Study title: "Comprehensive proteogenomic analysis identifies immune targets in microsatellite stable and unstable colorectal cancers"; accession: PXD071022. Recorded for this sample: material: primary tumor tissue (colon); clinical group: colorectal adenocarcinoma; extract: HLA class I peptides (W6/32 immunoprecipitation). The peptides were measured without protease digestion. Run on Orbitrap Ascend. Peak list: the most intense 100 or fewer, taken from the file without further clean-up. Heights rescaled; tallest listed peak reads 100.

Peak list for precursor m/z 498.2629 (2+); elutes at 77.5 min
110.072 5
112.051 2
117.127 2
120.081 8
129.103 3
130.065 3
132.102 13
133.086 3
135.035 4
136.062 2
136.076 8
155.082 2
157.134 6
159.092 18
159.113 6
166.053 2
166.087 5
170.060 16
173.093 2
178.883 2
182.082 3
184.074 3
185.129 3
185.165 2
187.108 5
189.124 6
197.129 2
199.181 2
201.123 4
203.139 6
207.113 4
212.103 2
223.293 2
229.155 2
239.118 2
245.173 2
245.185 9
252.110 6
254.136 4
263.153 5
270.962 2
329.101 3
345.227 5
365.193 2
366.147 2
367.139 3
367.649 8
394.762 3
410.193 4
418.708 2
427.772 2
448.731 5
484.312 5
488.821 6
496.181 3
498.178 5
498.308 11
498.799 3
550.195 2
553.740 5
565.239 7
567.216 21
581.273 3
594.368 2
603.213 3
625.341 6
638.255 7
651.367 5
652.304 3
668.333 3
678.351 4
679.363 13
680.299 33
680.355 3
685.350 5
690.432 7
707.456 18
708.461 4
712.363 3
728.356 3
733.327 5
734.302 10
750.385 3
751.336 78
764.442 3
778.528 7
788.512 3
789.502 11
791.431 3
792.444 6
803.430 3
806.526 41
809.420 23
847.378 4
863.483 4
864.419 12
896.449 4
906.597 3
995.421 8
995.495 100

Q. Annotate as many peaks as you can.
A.
* 132.10 = y1
* 245.19 = y2
* 252.11 = b2
* 367.14 = b3
* 496.18 = b4
* 567.22 = b5
* 680.30 = b6
* 751.34 = b7
* 864.42 = b8
* 550.20 = b5-NH3
* 733.33 = b7-H2O
* 734.30 = b7-NH3
* 652.30 = a6
* 110.07 = imm H

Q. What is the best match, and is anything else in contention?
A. NHDEAIALL
Posterior probability: 0.99

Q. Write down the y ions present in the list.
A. y1 and y2.

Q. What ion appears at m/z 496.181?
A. What appears at m/z 496.181 is b4, namely the first 4 residues (NHDE), charge 1+.

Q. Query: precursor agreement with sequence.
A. Compared with the calculated m/z (498.2615), the error amounts to +2.9 ppm.